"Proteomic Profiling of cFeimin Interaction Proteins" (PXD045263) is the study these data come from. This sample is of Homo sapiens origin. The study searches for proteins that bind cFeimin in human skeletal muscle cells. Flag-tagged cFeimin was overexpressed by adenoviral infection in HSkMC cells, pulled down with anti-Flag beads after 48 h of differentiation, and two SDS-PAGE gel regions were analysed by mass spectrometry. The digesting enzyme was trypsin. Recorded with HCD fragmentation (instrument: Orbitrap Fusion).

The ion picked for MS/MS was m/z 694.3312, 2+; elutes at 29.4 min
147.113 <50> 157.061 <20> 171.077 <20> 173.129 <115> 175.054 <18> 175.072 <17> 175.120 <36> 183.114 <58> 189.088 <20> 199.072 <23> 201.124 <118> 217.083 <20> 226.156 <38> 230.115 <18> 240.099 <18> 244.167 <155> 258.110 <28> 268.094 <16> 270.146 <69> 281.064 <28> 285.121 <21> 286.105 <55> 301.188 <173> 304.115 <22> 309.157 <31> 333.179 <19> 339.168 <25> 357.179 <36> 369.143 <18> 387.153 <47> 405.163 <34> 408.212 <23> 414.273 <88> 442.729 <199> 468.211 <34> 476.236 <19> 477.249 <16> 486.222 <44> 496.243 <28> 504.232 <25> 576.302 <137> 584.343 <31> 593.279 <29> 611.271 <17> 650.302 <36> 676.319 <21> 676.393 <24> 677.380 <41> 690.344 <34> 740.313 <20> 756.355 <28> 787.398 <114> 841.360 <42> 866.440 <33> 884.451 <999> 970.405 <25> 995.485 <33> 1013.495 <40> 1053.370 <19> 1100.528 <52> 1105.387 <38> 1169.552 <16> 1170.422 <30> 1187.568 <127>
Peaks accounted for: y1 (147.113), y4 (408.212), y6 (576.302), y7 (690.344), y8 (787.398), y9 (884.451), y9++ (442.729), y10 (1013.495), y11 (1100.528), y12 (1187.568), b2 (201.124), b5 (504.232), y9-H2O (866.440), y10-H2O (995.485), y12-H2O (1169.552), b2-H2O (183.114), b3-H2O (270.146), b4-H2O (357.179), b5-H2O (486.222), a2 (173.129), a5 (476.236), internal-SS-H2O (157.061), internal-TS-H2O (171.077), internal-SS (175.072), internal-TS (189.088), internal-SE-H2O (199.072), internal-SE (217.083), internal-SSE-H2O (286.105), internal-SSE (304.115), internal-PPN (309.157), internal-TSSE (405.163), internal-PPNPA (477.249)
Candidate: VTSSEPPNPASSSK
Est. probability: 90%
Modified residues: none
Mass error: -10.7 ppm
Bonds covered: 9 of 13
Observed mass: 1386.648 Da
Residues whose order the peaks leave open: V1-T2, P9-A10